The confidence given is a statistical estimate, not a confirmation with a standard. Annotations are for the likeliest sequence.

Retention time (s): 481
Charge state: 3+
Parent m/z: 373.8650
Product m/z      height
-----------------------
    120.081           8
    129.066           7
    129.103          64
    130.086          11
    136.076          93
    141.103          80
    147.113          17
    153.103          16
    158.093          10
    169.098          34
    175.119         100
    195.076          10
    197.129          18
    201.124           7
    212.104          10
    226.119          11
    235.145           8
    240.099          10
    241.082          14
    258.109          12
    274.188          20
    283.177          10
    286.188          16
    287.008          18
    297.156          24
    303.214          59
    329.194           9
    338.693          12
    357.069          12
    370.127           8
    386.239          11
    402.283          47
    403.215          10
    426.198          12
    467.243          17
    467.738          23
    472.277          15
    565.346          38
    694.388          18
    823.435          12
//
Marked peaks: 175.12 y1 +R, 303.21 y2 +K, 402.28 y3 +V, 565.35 y4 +Y, 283.18 y4²⁺, 694.39 y5 +E, 823.44 y6 +E, 169.10 b2 +(+26)-AA, 297.16 b3 +Q, 426.20 b4 +E, 158.09 y1-NH3, 286.19 y2-NH3, 338.69 y5-H2O²⁺, 403.22 y6-H2O²⁺, 467.24 y7-H2O²⁺, 467.74 y7-NH3²⁺, 141.10 a2, 240.10 int(QE-H2O), 258.11 int(QE), 136.08 Y immonium
Top candidate: (+26)-AAQEEYVKR [very likely]
Explained intensity: 68%
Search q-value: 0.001
Source protein: Fructose-bisphosphate aldolase A (ALDOA, P04075)
Organism: Homo sapiens
Order not shown by the fragments: A1-A2

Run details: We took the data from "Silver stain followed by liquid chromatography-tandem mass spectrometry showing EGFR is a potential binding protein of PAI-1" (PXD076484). Organism: Homo sapiens. Proteins were proteolysed with trypsin. How were the spectra acquired? On Q Exactive Plus, using HCD.